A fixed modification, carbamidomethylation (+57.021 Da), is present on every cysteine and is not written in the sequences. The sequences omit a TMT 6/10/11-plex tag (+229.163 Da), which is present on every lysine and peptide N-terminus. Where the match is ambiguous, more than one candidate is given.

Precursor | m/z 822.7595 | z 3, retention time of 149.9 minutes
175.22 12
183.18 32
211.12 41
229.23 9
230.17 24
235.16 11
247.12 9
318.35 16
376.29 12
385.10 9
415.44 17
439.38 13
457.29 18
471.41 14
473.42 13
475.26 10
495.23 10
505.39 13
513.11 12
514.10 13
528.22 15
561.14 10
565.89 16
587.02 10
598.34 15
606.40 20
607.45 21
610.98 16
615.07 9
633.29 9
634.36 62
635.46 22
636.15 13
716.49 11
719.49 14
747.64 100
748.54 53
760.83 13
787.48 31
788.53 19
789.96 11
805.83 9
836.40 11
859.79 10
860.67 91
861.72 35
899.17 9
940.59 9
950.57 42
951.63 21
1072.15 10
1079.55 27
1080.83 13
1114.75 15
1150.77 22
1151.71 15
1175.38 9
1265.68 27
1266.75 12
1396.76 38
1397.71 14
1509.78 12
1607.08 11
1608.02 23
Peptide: AIGYLIPLMDAEYANYYTR (99%)
PTMs: only the fixed ones
Elemental formula: C112[13C]4H173N24[15N]O32S
Precursor error: +2.6 ppm
Backbone bonds with an ion: 13 of 18
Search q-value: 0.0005
Protein match: Splicing factor 3B subunit 1 (SF3B1, O75533)
Protein's organism: Homo sapiens
Neutral mass: 2465.257 Da
Order not fixed by the main ion series: A1-G3, I6-P7, N15-Y16, Y17-T18
Fragment annotation:
175.22 12 y1
183.18 32 unassigned
211.12 41 unassigned
229.23 9 unassigned
230.17 24 unassigned
235.16 11 unassigned
247.12 9 unassigned
318.35 16 unassigned
376.29 12 unassigned
385.10 9 unassigned
415.44 17 unassigned
439.38 13 y3
457.29 18 unassigned
471.41 14 b3
473.42 13 unassigned
475.26 10 unassigned
495.23 10 unassigned
505.39 13 unassigned
513.11 12 unassigned
514.10 13 unassigned
528.22 15 unassigned
561.14 10 unassigned
565.89 16 unassigned
587.02 10 unassigned
598.34 15 unassigned
606.40 20 unassigned
607.45 21 unassigned
610.98 16 unassigned
615.07 9 unassigned
633.29 9 y10(2+)
634.36 62 b4
635.46 22 b4+i
636.15 13 unassigned
716.49 11 y5
719.49 14 unassigned
747.64 100 b5
748.54 53 b5+i
760.83 13 unassigned
787.48 31 y6
788.53 19 y6+i
789.96 11 unassigned
805.83 9 unassigned
836.40 11 unassigned
859.79 10 unassigned
860.67 91 b6 or y14(2+)
861.72 35 unassigned
899.17 9 unassigned
940.59 9 unassigned
950.57 42 y7
951.63 21 y7+i
1072.15 10 unassigned
1079.55 27 y8
1080.83 13 unassigned
1114.75 15 unassigned
1150.77 22 y9
1151.71 15 y9+i
1175.38 9 unassigned
1265.68 27 y10
1266.75 12 y10+i
1396.76 38 y11
1397.71 14 y11+i
1509.78 12 y12
1607.08 11 unassigned
1608.02 23 unassigned

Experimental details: The sample originates from Homo sapiens. The peptides result from digestion with trypsin. Measured on Orbitrap Fusion (HCD). Fragments were measured at unit resolution, so match them within 0.5 m/z.